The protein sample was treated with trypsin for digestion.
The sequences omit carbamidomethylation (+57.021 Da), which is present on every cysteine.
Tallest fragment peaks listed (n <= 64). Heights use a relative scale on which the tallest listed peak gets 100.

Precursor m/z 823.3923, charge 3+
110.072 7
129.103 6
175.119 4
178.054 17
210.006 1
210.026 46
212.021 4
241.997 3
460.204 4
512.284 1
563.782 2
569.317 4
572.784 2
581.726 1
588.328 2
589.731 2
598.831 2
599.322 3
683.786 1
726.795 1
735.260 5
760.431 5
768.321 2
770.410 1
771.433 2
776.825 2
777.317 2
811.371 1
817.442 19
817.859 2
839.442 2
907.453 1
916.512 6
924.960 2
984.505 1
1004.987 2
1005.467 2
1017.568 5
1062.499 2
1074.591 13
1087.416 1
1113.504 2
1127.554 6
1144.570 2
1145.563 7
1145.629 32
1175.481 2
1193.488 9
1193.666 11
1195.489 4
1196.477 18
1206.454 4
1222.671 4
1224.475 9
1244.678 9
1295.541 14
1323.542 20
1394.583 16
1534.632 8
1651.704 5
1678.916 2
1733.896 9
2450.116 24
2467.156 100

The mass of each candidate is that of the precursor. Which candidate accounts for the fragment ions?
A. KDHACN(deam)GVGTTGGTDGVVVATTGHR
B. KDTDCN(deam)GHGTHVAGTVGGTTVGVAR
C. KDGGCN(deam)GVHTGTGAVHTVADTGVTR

Choose B, KDTDCN(deam)GHGTHVAGTVGGTTVGVAR. b and y ions with a match: 1 for A, 21 for B and 1 for C.

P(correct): 98%
Fragment matches:
- 175.119: y1 +R
- 760.431: y8
- 817.442: y9 +G
- 916.512: y10 +V
- 1017.568: y11 +T
- 1074.591: y12 +G
- 1145.629: y13 +A
- 1244.678: y14 +V
- 770.410: y17++ +GTH
- 1733.896: y19 +GH
- 924.960: y20++ +N(deam)
- 1004.987: y21++ +C
- 1062.499: y22++ +D
- 460.204: b4
- 735.260: b6 +CN(deam)
- 1087.416: b10
- 1224.475: b11 +H
- 1323.542: b12 +V
- 1394.583: b13 +A
- 776.825: b15++ +GT
- 1651.704: b16 +V
- 1206.454: b11-H2O
- 1534.632: b15-H2O
- 768.321: b15-NH3++
- 817.859: b16-NH3++
- 1196.477: a11
- 1295.541: a12
- 110.072: imm H